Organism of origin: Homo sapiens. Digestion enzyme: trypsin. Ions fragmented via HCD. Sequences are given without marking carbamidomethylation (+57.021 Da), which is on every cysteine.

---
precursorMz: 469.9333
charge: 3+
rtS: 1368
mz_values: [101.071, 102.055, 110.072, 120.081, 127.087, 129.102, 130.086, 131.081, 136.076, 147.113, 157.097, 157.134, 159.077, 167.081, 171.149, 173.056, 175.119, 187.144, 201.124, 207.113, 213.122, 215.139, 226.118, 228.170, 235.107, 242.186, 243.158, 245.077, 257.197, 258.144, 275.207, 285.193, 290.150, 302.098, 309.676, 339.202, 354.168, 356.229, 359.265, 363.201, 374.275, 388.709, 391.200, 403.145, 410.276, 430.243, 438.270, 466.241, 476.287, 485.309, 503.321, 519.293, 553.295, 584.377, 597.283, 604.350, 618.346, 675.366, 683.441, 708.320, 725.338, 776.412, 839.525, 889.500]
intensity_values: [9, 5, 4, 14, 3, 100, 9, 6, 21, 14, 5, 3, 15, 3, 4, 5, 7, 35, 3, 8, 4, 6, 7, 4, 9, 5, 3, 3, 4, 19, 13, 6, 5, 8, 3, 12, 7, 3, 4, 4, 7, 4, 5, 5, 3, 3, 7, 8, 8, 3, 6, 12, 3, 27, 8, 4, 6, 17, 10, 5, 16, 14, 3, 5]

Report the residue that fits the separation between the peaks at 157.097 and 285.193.
With a residue mass of 128.095, lysine (K) matches the gap of 128.096.

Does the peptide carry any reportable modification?
Yes, specifically carbamylation on the N-terminus.

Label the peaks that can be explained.
m/z 147.113: y1+ +K
m/z 275.207: y2+ +K
m/z 374.275: y3+ +V
m/z 503.321: y4+ +E
m/z 618.346: y5+ +D
m/z 309.676: y5++
m/z 675.366: y6+ +G
m/z 776.412: y7+ +T
m/z 388.709: y7++
m/z 889.500: y8+ +L
m/z 157.097: b1+ +(+43.01)-L
m/z 285.193: b2+ +K
m/z 519.293: b4+ +YA
m/z 130.086: y1-NH3+
m/z 485.309: y4-H2O+
m/z 243.158: y4-H2O++
m/z 553.295: y10-H2O++
m/z 430.243: b3-H2O+
m/z 129.102: a1+
m/z 257.197: a2+
m/z 131.081: int. TG-CO
m/z 159.077: int. TG
m/z 173.056: int. GD
m/z 187.144: int. LT-CO
m/z 207.113: int. YA-CO
m/z 215.139: int. LT
m/z 228.170: int. VK
m/z 235.107: int. YA
m/z 245.077: int. DE
m/z 302.098: int. GDE
m/z 363.201: int. KYA
m/z 403.145: int. TGDE
m/z 476.287: int. KYAL
m/z 102.055: imm. E
m/z 136.076: imm. Y

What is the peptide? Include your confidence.
(+43.01)-LKYALTGDEVKK
Chance of being right: 0.99
Other contenders: none found

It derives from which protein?
Small ribosomal subunit protein eS4, X isoform (RPS4X, P62701), residues 52 to 63; number of other genes with the same peptide: 2.

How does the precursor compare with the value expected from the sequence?
With a calculated m/z of 469.9329, the error comes to +0.8 ppm.